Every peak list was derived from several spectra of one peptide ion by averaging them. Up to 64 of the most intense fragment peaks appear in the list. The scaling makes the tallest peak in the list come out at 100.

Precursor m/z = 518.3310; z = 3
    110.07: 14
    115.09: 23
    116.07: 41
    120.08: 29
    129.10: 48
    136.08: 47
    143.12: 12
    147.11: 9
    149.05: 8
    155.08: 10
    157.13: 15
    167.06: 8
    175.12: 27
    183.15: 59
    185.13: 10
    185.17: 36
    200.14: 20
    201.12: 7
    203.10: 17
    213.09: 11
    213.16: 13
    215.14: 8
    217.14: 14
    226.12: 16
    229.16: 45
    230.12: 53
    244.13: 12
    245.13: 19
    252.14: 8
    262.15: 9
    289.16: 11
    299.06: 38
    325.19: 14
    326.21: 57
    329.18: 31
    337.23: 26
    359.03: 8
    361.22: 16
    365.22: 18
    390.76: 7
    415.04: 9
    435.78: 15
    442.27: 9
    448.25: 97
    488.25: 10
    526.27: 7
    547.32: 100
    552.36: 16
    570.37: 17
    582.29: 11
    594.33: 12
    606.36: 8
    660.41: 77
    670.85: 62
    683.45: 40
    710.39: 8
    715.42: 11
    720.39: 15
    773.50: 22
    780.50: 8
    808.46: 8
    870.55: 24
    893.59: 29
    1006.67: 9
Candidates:
  LKSALGLPLLVSVSR - 0.99
PTMs: none
Formula: C71H129N19O19
Intensity explained: 38%
Ions assigned:
m/z 547.32: y5
m/z 448.25: y4
m/z 660.41: y6
m/z 683.45: b7
m/z 329.18: int(SALG)
m/z 893.59: b9
m/z 175.12: y1
m/z 870.55: y8
m/z 773.50: y7
m/z 245.13: y2-NH3
m/z 570.37: b6
m/z 361.22: y3
m/z 552.36: b6-H2O
m/z 435.78: y8++
m/z 262.15: y2
m/z 1006.67: b10
m/z 780.50: b8
m/z 390.76: b8++

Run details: Source species: Escherichia coli. Fragmentation | HCD.